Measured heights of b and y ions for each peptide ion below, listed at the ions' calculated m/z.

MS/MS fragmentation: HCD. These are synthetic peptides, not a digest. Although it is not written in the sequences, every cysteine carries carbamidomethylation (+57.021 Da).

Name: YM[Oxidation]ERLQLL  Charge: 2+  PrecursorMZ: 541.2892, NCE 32
(132.102 220) (y1)
(245.186 250) (y2)
(311.106 100) (b2)
(355.171 60) (b5²⁺)
(419.200 490) (b6²⁺)
(475.742 40) (b7²⁺)
(596.250 110) (b4)
(642.430 60) (y5)
(709.334 230) (b5)
(771.472 530) (y6)
(837.392 1000) (b6)
(918.508 250) (y7)
(950.476 230) (b7)

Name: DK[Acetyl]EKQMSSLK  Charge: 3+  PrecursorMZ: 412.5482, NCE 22
(147.113 170) (y1)
(217.634 50) (y4²⁺)
(260.197 70) (y2)
(272.142 50) (b4²⁺)
(283.154 80) (y5²⁺)
(286.140 340) (b2)
(336.172 190) (b5²⁺)
(347.184 70) (y6²⁺)
(347.229 250) (y3)
(401.692 50) (b6²⁺)
(411.231 210) (y7²⁺)
(415.182 240) (b3)
(434.261 1000) (y4)
(445.208 30) (b7²⁺)
(475.752 920) (y8²⁺)
(488.724 20) (b8²⁺)
(543.277 240) (b4)
(560.805 150) (y9²⁺)
(565.301 740) (y5)
(671.336 410) (b5)
(693.360 160) (y6)
(802.376 40) (b6)
(976.440 30) (b8)

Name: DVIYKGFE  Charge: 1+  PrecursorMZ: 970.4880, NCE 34
(148.060 30) (y1)
(215.103 920) (b2)
(295.129 50) (y2)
(328.187 1000) (b3)
(352.150 10) (y3)
(480.245 700) (y4)
(491.250 100) (b4)
(619.345 20) (b5)
(643.309 300) (y5)
(676.366 240) (b6)
(756.393 50) (y6)
(823.435 60) (b7)

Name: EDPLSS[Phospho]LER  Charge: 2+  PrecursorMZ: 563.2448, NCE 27
(175.119 60) (y1)
(245.077 80) (b2)
(304.162 40) (y2)
(342.130 30) (b3)
(417.246 30) (y3)
(441.210 1000) (y7²⁺)
(498.724 40) (y8²⁺)
(584.244 70) (y4)
(671.276 150) (y5)
(784.360 50) (y6)
(881.413 150) (y7)

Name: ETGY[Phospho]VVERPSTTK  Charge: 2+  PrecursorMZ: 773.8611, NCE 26
(147.113 220) (y1)
(231.098 30) (b2)
(248.160 220) (y2)
(288.119 30) (b3)
(349.208 90) (y3)
(436.240 20) (y4)
(508.790 20) (y9²⁺)
(531.149 250) (b4)
(533.293 960) (y5)
(630.217 180) (b5)
(630.305 120) (y10²⁺)
(658.816 1000) (y11²⁺)
(689.394 830) (y6)
(700.808 30) (b12²⁺)
(709.340 700) (y12²⁺)
(729.286 160) (b6)
(818.437 580) (y7)
(858.328 290) (b7)
(917.505 490) (y8)
(1014.429 490) (b8)
(1016.573 370) (y9)
(1259.603 30) (y10)
(1299.562 30) (b11)
(1316.625 150) (y11)
(1400.609 30) (b12)

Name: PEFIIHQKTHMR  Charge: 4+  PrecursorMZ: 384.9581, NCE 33
(175.119 1000) (y1)
(222.113 160) (y3²⁺)
(227.103 460) (b2)
(272.637 50) (y4²⁺)
(306.159 340) (y2)
(313.164 180) (y7³⁺)
(350.859 60) (y8³⁺)
(374.171 420) (b3)
(388.554 30) (y9³⁺)
(400.713 40) (y6²⁺)
(443.218 360) (y3)
(469.243 830) (y7²⁺)
(487.255 130) (b4)
(497.279 190) (b8²⁺)
(525.785 200) (y8²⁺)
(544.266 370) (y4)
(582.327 150) (y9²⁺)
(672.361 470) (y5)
(800.420 400) (y6)
(937.478 90) (y7)

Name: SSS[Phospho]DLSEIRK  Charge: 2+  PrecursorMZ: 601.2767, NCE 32
(147.113 60) (y1)
(175.071 160) (b2)
(303.214 120) (y2)
(316.690 30) (y5²⁺)
(342.070 20) (b3)
(373.232 180) (y6²⁺)
(416.298 270) (y3)
(430.745 120) (y7²⁺)
(457.097 120) (b4)
(514.245 40) (y8²⁺)
(545.341 220) (y4)
(570.181 10) (b5)
(632.373 1000) (y5)
(745.457 370) (y6)
(860.484 640) (y7)
(1027.482 40) (y8)
(1055.441 10) (b9)